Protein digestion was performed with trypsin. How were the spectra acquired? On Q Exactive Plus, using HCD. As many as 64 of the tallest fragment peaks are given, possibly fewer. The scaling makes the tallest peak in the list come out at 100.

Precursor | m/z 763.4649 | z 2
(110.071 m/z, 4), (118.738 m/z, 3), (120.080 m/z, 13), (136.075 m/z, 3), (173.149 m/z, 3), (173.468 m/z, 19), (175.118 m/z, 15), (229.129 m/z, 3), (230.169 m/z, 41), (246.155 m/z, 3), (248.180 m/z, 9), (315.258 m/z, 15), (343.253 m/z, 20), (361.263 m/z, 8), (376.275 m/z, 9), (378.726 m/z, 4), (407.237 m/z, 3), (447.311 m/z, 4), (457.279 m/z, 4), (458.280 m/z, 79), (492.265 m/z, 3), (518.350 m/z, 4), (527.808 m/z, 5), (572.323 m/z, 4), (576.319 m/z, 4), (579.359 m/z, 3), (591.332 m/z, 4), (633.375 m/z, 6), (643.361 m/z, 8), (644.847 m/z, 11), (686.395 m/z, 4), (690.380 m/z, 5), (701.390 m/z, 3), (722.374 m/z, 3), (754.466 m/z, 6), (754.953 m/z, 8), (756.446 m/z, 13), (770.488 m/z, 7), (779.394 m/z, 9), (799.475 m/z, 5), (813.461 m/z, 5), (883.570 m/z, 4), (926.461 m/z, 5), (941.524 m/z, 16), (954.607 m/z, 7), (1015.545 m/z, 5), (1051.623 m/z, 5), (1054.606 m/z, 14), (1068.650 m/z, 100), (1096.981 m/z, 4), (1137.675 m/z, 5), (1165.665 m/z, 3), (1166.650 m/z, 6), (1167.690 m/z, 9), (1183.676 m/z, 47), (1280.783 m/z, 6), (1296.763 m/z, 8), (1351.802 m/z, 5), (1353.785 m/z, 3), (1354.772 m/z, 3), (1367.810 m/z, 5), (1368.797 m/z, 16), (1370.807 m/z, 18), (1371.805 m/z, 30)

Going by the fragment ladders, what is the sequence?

The precursor's neutral mass is 1524.915 Da, given m/z 763.4649 and charge 2+.

With water plus a proton (19.018) as the starting point, the y ladder from the C-terminus reads:
y1 175.118: +156.100 = R
y2 246.155: +71.037 = A
y? 770.488: +524.333 = a gap of unknown composition
y? 883.570: +113.082 = L/I
y? 954.607: +71.037 = A
y? 1068.650: +114.043 = N
y? 1183.676: +115.026 = a gap consistent with D
Spacing between the final y ion and MH+: 342.25 = L/I with the terminal +229.16

Starting from a proton (1.007), the b series reads from the N-terminus:
b1 343.253: +342.246 = L/I with the terminal +229.16
b2 458.280: +115.027 = a gap consistent with D
b3 572.323: +114.043 = N
b4 643.361: +71.038 = A
b5 756.446: +113.085 = L/I
b6 813.461: +57.015 = G
b7 941.524: +128.063 = Q
b8 1054.606: +113.082 = L/I
b9 1167.690: +113.084 = L/I
b10 1280.783: +113.093 = L/I
b11 1351.802: +71.019 = A
Taking water and the last b ion from MH+ leaves 156.11 = R

Combined: (+229.16)-L(115.027 Da)NALGQLLLAR. These steps give only the mass of each gap. I and L are not distinguished.

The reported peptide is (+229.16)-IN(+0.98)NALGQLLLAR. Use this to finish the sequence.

The gap of 115.027 is N(+0.98), calculated 115.027.
Peptide mass: 1524.919 Da (calculated).

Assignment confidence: 99%
Interpreted peaks: y10 1068.650, b2 458.280, y11 1183.676, cleaved tag 230.169, b1 343.253, b7 941.524, a1 315.258, y1 175.118, b8 1054.606, b5 756.446, b9 1167.690, precursor-NH3++ 754.953, b4 643.361, y9 954.607, y7 770.488, b10 1280.783, y11-NH3 1166.650, precursor-H2O++ 754.466, b6 813.461, b11 1351.802, y10-NH3 1051.623, y8 883.570, b3 572.323, y2 246.155, y2-NH3 229.129